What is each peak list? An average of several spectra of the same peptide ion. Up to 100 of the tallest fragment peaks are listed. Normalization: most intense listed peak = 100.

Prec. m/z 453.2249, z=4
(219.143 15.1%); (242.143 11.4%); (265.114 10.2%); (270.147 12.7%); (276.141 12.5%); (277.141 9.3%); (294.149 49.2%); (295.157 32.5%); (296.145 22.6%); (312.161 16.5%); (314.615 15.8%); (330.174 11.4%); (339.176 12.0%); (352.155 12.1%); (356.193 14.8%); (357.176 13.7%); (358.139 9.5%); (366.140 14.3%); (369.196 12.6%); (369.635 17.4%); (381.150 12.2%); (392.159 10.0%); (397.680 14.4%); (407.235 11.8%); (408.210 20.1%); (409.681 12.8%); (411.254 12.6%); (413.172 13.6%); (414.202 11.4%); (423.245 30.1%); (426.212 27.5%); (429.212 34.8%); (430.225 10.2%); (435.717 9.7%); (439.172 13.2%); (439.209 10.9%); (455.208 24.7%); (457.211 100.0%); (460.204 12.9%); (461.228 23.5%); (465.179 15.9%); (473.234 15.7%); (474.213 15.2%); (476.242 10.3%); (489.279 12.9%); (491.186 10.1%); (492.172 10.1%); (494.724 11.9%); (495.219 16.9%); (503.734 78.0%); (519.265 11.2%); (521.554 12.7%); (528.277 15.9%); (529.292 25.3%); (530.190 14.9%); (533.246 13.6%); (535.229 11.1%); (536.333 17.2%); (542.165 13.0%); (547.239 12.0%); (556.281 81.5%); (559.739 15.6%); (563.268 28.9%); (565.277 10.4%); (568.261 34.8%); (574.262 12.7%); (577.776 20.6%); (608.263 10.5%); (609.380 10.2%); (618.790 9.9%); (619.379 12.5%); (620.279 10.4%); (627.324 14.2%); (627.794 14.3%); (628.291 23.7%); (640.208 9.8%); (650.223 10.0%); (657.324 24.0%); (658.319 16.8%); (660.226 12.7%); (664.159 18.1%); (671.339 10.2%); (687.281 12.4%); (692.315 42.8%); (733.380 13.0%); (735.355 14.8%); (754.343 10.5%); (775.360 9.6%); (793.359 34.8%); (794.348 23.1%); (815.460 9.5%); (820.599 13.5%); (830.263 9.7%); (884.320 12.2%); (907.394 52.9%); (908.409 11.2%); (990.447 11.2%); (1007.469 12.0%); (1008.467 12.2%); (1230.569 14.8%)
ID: HGVYVTFVNTEHNHR (confidence 99%)
Modified residues: none | Monoisotopic mass: 1808.8707 Da | Explained intensity: 40%
Fragment annotation: 276.141 b3-H2O; 294.149 b3; 381.150 int(EHN); 426.212 y3; 429.212 a4; 457.211 b4; 494.724 y8-H2O 2+; 495.219 y8-NH3 2+; 503.734 y8 2+; 528.277 a5; 556.281 b5; 563.268 y4; 568.261 y9-H2O 2+; 618.790 y10-H2O 2+; 627.794 y10 2+; 657.324 b6; 658.319 b6 iso1; 692.315 y5; 793.359 y6; 907.394 y7; 908.409 y7 iso1; 1230.569 b11-NH3

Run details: Sample organism: Zea mays. Method used for fragmentation: CID.